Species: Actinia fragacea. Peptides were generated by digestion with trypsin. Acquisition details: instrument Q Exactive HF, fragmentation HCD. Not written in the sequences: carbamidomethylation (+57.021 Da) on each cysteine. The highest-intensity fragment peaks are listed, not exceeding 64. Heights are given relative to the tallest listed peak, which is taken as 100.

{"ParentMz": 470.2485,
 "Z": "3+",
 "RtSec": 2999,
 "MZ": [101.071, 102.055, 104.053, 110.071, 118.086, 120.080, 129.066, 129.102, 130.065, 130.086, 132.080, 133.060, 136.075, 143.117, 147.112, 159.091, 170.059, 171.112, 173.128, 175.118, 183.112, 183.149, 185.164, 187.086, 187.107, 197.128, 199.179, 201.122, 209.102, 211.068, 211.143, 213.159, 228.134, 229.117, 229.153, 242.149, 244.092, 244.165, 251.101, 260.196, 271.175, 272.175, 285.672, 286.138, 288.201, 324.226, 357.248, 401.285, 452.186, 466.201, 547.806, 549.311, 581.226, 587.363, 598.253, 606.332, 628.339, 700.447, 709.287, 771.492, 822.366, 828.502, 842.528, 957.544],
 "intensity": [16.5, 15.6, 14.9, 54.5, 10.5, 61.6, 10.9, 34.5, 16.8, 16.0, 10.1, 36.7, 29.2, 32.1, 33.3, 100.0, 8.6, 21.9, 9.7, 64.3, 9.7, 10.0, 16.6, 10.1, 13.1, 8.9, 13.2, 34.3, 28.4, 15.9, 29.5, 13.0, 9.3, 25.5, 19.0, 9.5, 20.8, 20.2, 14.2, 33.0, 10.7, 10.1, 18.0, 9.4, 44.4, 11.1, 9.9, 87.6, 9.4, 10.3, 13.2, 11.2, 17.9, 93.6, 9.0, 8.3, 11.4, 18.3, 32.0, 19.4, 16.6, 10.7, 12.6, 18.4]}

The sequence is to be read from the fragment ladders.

The precursor ion at m/z 470.2485 carries charge 3+, so its neutral mass is 1407.724 Da.

y series, read from the C-terminus, starting from water plus a proton (19.018):
y1 175.118: +156.100 = R
y2 288.201: +113.083 = L/I
y3 401.285: +113.084 = L/I
y4 587.363: +186.078 = W
y5 700.447: +113.084 = L/I
y6 828.502: +128.055 = Q
y7 957.544: +129.042 = E
MH+ - last y ion: 451.19 = an unassigned stretch

b ions, from the N-terminus, starting at a proton (1.007):
b2 244.092: +243.085 = tentatively D + Q, or E + N, or G + W, order unknown
b4 452.186: +208.094 = tentatively A + H, order unknown
b5 581.226: +129.040 = E
b6 709.287: +128.061 = Q
b7 822.366: +113.079 = L/I

Sequence with mass gaps: {243.085}{208.094}EQLWLLR. I and L are not distinguished.

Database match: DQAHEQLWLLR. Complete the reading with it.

243.085 = DQ (calculated 243.086)
208.094 = AH (calculated 208.096)
The peptide's calculated mass is 1407.726 Da.

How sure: 99%
Peak identities:
101.071 → immonium Q
102.055 → immonium E
110.071 → immonium H
159.091 → immonium W
175.118 → y1
209.102 → int AH
242.149 → int QL
244.092 → b2
271.175 → y2-NH3
285.672 → y4-NH3^2
288.201 → y2
401.285 → y3
452.186 → b4
466.201 → int QAHE
547.806 → y8^2
581.226 → b5
587.363 → y4
700.447 → y5
709.287 → b6
822.366 → b7
828.502 → y6
957.544 → y7